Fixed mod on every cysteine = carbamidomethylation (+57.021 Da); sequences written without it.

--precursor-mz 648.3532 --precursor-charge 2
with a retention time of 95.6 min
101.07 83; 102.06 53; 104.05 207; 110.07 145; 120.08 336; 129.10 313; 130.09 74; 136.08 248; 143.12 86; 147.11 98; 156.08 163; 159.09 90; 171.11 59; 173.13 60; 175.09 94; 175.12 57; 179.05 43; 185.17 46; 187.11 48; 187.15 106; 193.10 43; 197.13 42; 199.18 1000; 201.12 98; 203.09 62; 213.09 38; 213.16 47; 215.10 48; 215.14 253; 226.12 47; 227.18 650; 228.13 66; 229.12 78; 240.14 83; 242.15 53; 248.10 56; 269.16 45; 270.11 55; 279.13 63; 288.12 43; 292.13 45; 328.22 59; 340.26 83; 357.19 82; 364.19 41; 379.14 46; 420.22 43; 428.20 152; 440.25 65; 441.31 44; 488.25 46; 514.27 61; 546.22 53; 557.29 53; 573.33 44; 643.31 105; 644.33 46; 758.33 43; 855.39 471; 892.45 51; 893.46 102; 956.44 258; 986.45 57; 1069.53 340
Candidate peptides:
* LIITPDEGFYK [99%]
Mods: none
Formula: C62H94N12O18
Monoisotopic mass: 1294.6809 Da
Share of listed intensity explained: 64%
Bonds covered: 7 of 10
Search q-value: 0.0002
Order taken from the database: G8-Y10
Identified fragments: 102.06: immonium E, 120.08: immonium F, 129.10: y1-H2O, 130.09: y1-NH3, 136.08: immonium Y, 147.11: y1, 187.15: int IT-CO, 197.13: int IT-H2O, 199.18: a2, 213.09: int PD, 215.14: int IT, 227.18: b2, 328.22: int IIT, 340.26: b3, 428.20: y7++, 441.31: b4, 514.27: y4, 546.22: int PDEGF, 643.31: y5, 758.33: y6, 855.39: y7, 956.44: y8, 1069.53: y9

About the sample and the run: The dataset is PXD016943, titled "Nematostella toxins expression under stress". The sample material stems from Nematostella vectensis. Conditions of this sample: material: whole polyps (3 females pooled); strain: North Carolina population; treatment: control (20 °C, normal conditions). Protein digestion was performed with trypsin. Instrument and fragmentation method: Q Exactive, HCD.